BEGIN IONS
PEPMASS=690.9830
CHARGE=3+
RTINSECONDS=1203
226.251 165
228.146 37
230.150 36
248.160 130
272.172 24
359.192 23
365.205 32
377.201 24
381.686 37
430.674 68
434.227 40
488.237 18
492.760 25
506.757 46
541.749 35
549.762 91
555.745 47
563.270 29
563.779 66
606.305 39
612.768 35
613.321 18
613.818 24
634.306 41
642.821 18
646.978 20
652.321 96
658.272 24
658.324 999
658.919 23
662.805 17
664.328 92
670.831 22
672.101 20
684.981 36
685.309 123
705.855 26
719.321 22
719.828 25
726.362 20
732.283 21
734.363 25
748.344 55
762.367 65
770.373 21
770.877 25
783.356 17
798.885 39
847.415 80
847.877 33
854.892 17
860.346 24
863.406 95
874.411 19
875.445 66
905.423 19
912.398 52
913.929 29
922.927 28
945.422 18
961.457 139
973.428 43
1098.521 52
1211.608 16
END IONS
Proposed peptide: RAHS(+79.97)EAQLHNVNQEETK
Probability correct: 99%
PTMs: phosphorylation on S4; Molecular formula: C81H132N29O33P; Theoretical neutral mass: 2069.9280 Da; Precursor mass error: -0.4 ppm; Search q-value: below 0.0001; Observed mass: 2069.927 Da; Order not fixed by the main ion series: R1-A2, T16-K17
Marked peaks:
- 248.16: y2
- 377.20: y3
- 634.31: y5
- 748.34: y6
- 847.42: y7
- 961.46: y8
- 1098.52: y9
- 549.76: y9++
- 1211.61: y10
- 606.31: y10++
- 705.86: y12++
- 770.37: y13++
- 228.15: b2
- 365.21: b3
- 732.28: b6
- 860.35: b7
- 430.67: b7++
- 973.43: b8
- 555.75: b9++
- 612.77: b10++
- 719.32: b12++
- 783.36: b13++
- 847.88: b14++
- 912.40: b15++
- 230.15: y2-H2O
- 359.19: y3-H2O
- 488.24: y4-H2O
- 434.23: b4-H3PO4
- 563.27: b5-H3PO4
- 762.37: b7-H3PO4
- 381.69: b7-H3PO4++
- 875.45: b8-H3PO4
- 506.76: b9-H3PO4++
- 563.78: b10-H3PO4++
- 613.32: b11-H3PO4++
- 734.36: b13-H3PO4++
- 798.89: b14-H3PO4++
- 863.41: b15-H3PO4++
- 913.93: b16-H3PO4++
- 658.32: p-H3PO4+++
- 684.98: p-H2O+++
- 685.31: p-NH3+++
- 613.82: b11-H3PO4++ isotope
- 719.83: b12++ isotope
- 770.88: y13++ isotope

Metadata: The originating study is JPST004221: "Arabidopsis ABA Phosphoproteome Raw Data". Sample origin: Arabidopsis thaliana. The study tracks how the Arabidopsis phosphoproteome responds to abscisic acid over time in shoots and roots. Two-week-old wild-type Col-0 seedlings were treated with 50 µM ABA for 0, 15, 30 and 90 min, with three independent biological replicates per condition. Sample details: strain: Col-0; genotype: wild type; material: root; treatment: abscisic acid (ABA); dose: 50 µM; time: 0 min; extract: phosphopeptide enrichment (HAMMOC). Proteins were digested with trypsin. The peptide ions were fragmented by HCD; the mass spectrometer was Q Exactive.